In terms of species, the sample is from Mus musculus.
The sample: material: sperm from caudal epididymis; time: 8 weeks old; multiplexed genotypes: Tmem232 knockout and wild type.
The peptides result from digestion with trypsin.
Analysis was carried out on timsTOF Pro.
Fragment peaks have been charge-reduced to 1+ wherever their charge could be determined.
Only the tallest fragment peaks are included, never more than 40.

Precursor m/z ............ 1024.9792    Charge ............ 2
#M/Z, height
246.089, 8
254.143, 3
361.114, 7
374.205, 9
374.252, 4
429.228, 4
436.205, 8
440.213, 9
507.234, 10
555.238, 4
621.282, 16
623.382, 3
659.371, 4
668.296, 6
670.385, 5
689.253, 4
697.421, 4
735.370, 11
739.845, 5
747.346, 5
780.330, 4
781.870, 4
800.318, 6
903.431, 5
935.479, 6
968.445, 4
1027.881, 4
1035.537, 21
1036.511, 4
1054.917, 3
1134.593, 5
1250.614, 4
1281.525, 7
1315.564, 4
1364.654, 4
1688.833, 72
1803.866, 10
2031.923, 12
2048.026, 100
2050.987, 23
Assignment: NMDPLNDN[+0.9840]VTSLLNASSDK (near certain)
Mods: deamidation on N8
Calculated mass: 2047.9368 Da
Mass error: +3.4 ppm
Share of listed intensity explained: 44%
Backbone bonds with an ion: 11 of 18
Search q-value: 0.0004
Protein: Myosin-11 (Myh11, O08638)
Protein positions: 595-613
What each peak is:
y16	1688.83
y10	1035.54
y6	621.28
y17	1803.87
y5	507.23
internal DPLN	440.21
y4	436.21
b2	246.09
b3	361.11
b7	800.32
y11	1134.59
y14^2+	739.85
internal PLNDN[+0.9840]	555.24
y13	1364.65
b12	1315.56